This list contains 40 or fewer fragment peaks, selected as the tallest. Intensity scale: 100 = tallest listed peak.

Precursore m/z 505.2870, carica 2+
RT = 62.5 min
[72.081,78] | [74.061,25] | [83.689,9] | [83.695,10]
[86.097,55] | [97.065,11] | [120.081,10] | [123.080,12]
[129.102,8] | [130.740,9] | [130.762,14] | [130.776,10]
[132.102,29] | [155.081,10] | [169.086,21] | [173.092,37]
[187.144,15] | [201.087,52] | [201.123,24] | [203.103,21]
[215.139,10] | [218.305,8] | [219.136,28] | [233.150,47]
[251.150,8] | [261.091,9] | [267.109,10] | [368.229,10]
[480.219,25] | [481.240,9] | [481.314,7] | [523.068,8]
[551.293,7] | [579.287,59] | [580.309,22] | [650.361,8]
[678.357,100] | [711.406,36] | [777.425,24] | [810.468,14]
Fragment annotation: 132.102 y1, 233.150 y2, 267.109 b2, 480.219 b4, 579.287 b5, 678.357 b6, 777.425 b7, 215.139 y2-H2O, 551.293 a5, 650.361 a6, 201.123 internal VT, 72.081 immonium V, 74.061 immonium T, 86.097 immonium L/I
Sequence: HENVVVVTI
Reliability: near certain
Mods: none
Error: -0.9 ppm
Explained intensity: 55%
Cleavages seen: 6 of 8
Order not fixed by the main ion series: H1-E2, N3-V4

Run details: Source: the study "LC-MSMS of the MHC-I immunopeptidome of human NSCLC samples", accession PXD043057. The origin of the sample is Homo sapiens. Digestion protocol: none (no protease). The measurements were made on orbitrap.